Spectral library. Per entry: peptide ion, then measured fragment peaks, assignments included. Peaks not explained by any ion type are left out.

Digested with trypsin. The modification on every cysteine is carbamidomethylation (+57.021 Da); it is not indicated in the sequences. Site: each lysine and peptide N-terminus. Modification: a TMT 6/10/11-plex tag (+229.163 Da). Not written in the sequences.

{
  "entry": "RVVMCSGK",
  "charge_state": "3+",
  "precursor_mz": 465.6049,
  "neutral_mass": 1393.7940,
  "data": {"112.087": [23, "imm. R-NH3"], "133.043": [32, "imm. C(cam)"], "193.639": [28, "b1++"], "230.170": [100, "intact tag"], "358.227": [20, "b4++"], "376.275": [74, "y1"], "433.296": [64, "y2"], "468.312": [59, "b2-NH3"], "520.329": [66, "y3"], "567.380": [66, "b3-NH3"], "680.358": [42, "y4"], "698.421": [25, "b4-NH3"], "715.446": [12, "b4"], "811.398": [13, "y5"]}
}
Confidence: very strong

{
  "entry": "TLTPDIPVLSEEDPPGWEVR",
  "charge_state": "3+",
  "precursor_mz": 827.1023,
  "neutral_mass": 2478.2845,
  "data": {"159.091": [5, "imm. W"], "169.133": [29, "internal-PV-CO"], "175.119": [17, "y1"], "189.087": [5, "internal-SE-CO"], "197.128": [26, "internal-PV"], "213.086": [8, "internal-PD"], "217.082": [7, "internal-SE"], "230.170": [23, "intact tag"], "274.187": [18, "y2"], "310.211": [8, "internal-IPV"], "331.217": [7, "b1"], "372.194": [6, "y6++"], "403.229": [4, "y3"], "420.721": [8, "y7++"], "444.301": [14, "b2"], "470.201": [4, "internal-PGWE"], "545.349": [32, "b3"], "567.253": [4, "internal-PPGWE"], "646.329": [10, "y5"], "666.322": [4, "internal-PPGWEV"], "743.381": [17, "y6"], "757.428": [88, "b5"], "822.423": [6, "y7-H2O"], "840.433": [100, "y7"], "842.518": [4, "a6"], "870.510": [50, "b6"], "1066.631": [7, "b8"]}
}
Confidence: very strong

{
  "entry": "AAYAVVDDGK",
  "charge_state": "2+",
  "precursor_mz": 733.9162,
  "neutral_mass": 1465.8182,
  "data": {"230.170": [89, "intact tag"], "235.107": [4, "internal-AY"], "273.212": [21, "a1"], "301.207": [46, "b1"], "306.145": [4, "internal-AYA"], "344.249": [15, "a2"], "372.244": [48, "b2"], "376.275": [15, "y1"], "433.296": [100, "y2"], "507.312": [14, "a3"], "535.307": [47, "b3"], "548.323": [33, "y3"], "578.349": [7, "a4"], "606.344": [58, "b4"], "663.349": [21, "y4"], "677.418": [8, "a5"], "705.412": [38, "b5"], "762.418": [25, "y5"], "804.479": [13, "b6"], "861.487": [16, "y6"], "919.506": [14, "b7"], "932.522": [14, "y7"], "1034.532": [15, "b8"], "1095.590": [6, "y8"], "1166.622": [8, "y9"]}
}
Confidence: very strong

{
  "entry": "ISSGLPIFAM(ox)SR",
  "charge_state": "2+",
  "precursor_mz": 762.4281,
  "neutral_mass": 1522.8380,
  "data": {"120.081": [12, "imm. F"], "158.092": [5, "y1-NH3"], "175.119": [14, "y1"], "230.170": [67, "intact tag"], "245.124": [6, "y2-NH3"], "262.150": [7, "y2"], "315.259": [22, "a1"], "343.253": [22, "b1"], "358.212": [4, "internal-PIF"], "430.285": [8, "b2"], "517.318": [4, "b3"], "574.338": [18, "b4"], "659.428": [12, "a5"], "687.422": [36, "b5"], "730.425": [100, "precursor-CH4SO++"], "773.428": [15, "y7-CH4SO"], "837.427": [4, "y7"], "869.565": [4, "a7"], "897.559": [13, "b7"], "943.535": [5, "y9-CH4SO"], "1016.632": [5, "a8"], "1030.566": [5, "y10-CH4SO"], "1044.627": [4, "b8"], "1117.596": [22, "y11-CH4SO"]}
}
Confidence: very strong

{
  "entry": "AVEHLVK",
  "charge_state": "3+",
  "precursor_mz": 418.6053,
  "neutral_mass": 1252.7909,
  "data": {"110.072": [100, "imm. H"], "230.171": [45, "intact tag"], "273.213": [8, "a1"], "301.208": [24, "b1"], "333.693": [24, "b4++"], "372.281": [7, "a2"], "376.278": [36, "y1"], "400.276": [24, "b2"], "475.345": [42, "y2"], "501.324": [11, "a3"], "529.320": [67, "b3"], "588.428": [14, "y3"], "638.381": [8, "a4"], "666.377": [11, "b4"]}
}
Confidence: very strong